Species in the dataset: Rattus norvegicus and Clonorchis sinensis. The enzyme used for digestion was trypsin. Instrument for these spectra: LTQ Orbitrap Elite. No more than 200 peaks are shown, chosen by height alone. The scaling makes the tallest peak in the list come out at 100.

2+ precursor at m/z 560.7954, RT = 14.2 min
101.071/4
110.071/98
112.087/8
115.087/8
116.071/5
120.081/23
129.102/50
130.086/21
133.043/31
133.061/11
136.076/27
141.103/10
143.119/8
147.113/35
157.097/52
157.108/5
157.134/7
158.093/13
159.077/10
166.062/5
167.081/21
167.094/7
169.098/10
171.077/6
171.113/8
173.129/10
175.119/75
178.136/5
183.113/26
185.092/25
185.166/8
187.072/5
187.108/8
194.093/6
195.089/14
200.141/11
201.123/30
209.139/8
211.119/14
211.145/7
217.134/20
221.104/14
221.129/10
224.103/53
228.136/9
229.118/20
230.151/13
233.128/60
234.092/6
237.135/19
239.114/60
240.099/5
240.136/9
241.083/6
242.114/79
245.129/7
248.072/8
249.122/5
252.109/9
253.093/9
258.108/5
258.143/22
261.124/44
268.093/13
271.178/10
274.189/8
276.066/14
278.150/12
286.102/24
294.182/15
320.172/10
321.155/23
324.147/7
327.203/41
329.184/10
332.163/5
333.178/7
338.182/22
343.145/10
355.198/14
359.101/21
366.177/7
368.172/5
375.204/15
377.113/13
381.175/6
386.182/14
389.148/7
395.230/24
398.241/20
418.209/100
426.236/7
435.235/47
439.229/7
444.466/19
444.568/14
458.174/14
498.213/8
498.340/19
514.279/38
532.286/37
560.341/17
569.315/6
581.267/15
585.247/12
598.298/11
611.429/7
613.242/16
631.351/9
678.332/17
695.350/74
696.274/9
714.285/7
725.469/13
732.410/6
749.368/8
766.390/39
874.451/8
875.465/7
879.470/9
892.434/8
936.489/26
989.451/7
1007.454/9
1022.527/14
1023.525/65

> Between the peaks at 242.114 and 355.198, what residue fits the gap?
With a residue mass of 113.084, leucine or isoleucine (L/I) matches the gap of 113.084.

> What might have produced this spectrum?
PSGLAPYPYR (99%)

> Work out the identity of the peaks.
418.209 [y3-NH3], 242.114 [b3], 175.119 [y1], 695.350 [y5], 1023.525 [y9], 224.103 [b3-H2O], 157.097 [a2], 435.235 [y3], 327.203 [a4], 766.390 [y6], 136.076 [immonium Y], 936.489 [y8], 185.092 [b2], 321.155 [y2-NH3], 258.143 [int. SGL], 338.182 [y2], 167.081 [b2-H2O], 398.241 [a5], 581.267 [y4-NH3], 355.198 [b4], 158.093 [y1-NH3], 598.298 [y4], 329.184 [int. SGLA], 320.172 [y2-H2O], 879.470 [y7], 240.136 [int. SGL-H2O], 112.087 [immonium R-NH3], 749.368 [y6-NH3], 426.236 [b5], 157.108 [y1-H2O]